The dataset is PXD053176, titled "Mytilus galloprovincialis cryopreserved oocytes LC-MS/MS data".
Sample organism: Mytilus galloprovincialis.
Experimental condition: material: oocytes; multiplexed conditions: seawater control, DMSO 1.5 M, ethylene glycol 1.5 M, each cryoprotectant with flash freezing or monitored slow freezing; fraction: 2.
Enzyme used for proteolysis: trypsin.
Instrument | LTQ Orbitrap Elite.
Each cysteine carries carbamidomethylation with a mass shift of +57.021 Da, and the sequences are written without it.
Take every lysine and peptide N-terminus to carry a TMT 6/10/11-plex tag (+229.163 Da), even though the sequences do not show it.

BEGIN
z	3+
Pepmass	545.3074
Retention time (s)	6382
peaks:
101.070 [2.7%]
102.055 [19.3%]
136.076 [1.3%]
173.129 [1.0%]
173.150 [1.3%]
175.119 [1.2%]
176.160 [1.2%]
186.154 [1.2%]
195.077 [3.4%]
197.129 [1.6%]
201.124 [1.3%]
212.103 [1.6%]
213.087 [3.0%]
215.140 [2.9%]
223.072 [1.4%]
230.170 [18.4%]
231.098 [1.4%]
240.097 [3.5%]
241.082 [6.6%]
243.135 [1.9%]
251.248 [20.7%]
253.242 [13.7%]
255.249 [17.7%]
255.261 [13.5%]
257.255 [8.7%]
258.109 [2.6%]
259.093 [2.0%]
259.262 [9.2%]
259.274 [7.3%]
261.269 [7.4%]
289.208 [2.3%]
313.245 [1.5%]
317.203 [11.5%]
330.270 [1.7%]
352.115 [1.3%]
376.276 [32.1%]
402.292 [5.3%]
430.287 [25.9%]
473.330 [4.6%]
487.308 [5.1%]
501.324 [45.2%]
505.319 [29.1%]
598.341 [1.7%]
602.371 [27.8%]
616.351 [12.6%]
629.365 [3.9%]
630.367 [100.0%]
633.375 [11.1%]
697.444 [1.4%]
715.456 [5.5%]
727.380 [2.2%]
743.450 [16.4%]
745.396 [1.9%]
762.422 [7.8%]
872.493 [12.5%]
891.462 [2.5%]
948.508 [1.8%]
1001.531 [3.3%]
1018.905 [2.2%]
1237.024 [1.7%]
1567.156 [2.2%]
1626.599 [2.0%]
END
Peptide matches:
  SLAEIEEQEK (99%)
PTMs: only the fixed ones; Chemical formula: C65[13C]8H122N14[15N]2O25; Calculated monoisotopic mass: 1632.8976 Da; Backbone bonds with an ion: 9 of 9; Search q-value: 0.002; Protein: ZP domain-containing protein (MGAL_10B089244, A0A8B6GJD2); Organism: Mytilus galloprovincialis; Termini: one end was not made by the enzyme
Marked peaks: y1 (376.28), y2 (505.32), y3 (633.38), y4 (762.42), y5 (891.46), b1 (317.20), b2 (430.29), b3 (501.32), b4 (630.37), b5 (743.45), b6 (872.49), b7 (1001.53), y2-H2O (487.31), y3-NH3 (616.35), y4-NH3 (745.40), a1 (289.21), a2 (402.29), a3 (473.33), a4 (602.37), a5 (715.46), internal EI-CO (215.14), internal EE-CO (231.10), internal EQ-H2O (240.10), internal EE-H2O (241.08), internal EI (243.14), internal EQ (258.11), internal EE (259.09), Q immonium (101.07), E immonium (102.06), intact tag (230.17)